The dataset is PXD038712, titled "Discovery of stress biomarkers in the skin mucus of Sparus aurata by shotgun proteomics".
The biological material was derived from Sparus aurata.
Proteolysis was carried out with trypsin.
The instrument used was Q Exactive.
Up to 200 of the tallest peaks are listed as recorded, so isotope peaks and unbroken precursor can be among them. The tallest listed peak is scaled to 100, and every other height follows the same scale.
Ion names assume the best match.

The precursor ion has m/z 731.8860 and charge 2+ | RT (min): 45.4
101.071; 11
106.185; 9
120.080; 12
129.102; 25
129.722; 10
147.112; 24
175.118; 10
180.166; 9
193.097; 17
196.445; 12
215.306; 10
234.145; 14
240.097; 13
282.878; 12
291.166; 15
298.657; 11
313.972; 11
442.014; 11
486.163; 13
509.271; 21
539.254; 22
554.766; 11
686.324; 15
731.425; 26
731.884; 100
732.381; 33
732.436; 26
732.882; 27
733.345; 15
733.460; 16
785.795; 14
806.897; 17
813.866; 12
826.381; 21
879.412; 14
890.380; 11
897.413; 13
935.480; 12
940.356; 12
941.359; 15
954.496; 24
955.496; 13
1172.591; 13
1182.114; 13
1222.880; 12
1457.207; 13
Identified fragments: 147.112 is y1 +K, 234.145 is y2 +S, 291.166 is y3 +G, 509.271 is y5 +AF, 935.480 is y9, 954.496 is b9, 1172.591 is b11 +AF, 129.102 is y1-18, 731.884 is parent^2+, 120.080 is imm F, 732.381 is parent^2+ 13C, 732.882 is parent^2+ 13C2, 955.496 is b9 13C
Best candidate: TGNRVPITDAFGSK
Est. probability: 0.90
Chemical formula: C63H103N19O21
Precursor mass error: -0.1 ppm
Protein: Envoplakin a (evpla, A0A671YGU6)
Location: 1908-1921
Species: Sparus aurata